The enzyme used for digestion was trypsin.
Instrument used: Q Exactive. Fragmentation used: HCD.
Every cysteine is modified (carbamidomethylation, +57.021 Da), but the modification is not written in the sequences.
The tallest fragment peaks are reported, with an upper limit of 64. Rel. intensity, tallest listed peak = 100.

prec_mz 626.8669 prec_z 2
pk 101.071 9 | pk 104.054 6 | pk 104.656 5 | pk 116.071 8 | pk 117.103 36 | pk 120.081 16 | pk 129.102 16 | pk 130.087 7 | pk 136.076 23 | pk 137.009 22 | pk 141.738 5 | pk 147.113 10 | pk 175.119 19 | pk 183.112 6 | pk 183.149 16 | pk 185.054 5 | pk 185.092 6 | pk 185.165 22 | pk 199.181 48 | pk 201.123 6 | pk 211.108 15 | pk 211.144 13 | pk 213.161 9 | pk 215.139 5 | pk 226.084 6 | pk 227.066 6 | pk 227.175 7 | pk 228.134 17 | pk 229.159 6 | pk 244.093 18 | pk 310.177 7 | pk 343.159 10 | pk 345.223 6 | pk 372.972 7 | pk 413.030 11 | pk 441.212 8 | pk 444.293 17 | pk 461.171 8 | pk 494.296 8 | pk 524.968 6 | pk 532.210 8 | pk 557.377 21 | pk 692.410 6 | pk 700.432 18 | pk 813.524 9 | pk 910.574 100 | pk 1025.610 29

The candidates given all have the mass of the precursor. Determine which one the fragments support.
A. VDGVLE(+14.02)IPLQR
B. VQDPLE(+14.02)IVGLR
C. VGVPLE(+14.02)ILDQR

Pick B, VQDPLE(+14.02)IVGLR. For the b and y ions, the match counts are 1 for A, 10 for B and 1 for C.

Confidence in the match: 90%
Fragment matches:
imm. Q: 101.071
y1+: 175.119
b2-NH3+: 211.108
b2+: 228.134
b3+: 343.159
y3+: 345.223
y4+: 444.293
y5+: 557.377
y6+: 700.432
y7+: 813.524
y8+: 910.574
y9+: 1025.610